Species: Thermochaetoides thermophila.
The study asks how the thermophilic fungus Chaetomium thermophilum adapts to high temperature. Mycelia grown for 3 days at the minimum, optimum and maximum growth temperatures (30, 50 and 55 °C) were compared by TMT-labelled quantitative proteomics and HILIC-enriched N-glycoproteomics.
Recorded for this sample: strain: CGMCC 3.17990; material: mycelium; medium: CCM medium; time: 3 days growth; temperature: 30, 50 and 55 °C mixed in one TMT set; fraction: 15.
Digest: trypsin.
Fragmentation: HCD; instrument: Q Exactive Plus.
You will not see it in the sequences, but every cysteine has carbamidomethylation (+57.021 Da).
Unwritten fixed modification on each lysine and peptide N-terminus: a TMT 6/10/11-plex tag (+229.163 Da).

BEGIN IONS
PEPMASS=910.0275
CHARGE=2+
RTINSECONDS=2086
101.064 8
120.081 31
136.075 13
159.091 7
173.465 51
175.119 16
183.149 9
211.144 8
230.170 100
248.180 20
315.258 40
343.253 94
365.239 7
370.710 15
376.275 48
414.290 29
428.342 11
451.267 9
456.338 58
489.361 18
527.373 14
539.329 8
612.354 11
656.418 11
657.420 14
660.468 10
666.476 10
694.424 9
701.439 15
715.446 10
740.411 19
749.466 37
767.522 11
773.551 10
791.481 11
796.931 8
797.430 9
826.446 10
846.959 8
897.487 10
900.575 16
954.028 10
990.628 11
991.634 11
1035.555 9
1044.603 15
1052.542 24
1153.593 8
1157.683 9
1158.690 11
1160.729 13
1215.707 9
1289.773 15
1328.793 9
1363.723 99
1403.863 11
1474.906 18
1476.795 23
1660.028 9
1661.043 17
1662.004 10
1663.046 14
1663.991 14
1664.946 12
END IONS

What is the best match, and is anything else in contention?
IIPLTPEFVEYIR
Posterior probability: 99%

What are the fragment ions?
120.081  immonium F
136.075  immonium Y
175.119  y1
230.170  tag ion
315.258  a1
343.253  b1
428.342  a2
451.267  y3
456.338  b2
666.476  b4
767.522  b5
826.446  y6
1052.542  y8
1153.593  y9
1363.723  y11
1476.795  y12

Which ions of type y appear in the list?
y1, y3, y6, y8, y9, y11 and y12.

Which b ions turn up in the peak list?
b1, b2, b4 and b5.

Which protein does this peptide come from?
Putative cell division cycle protein (CTHT_0022960, G0S4I6, Chaetomium thermophilum), residues 53 to 65.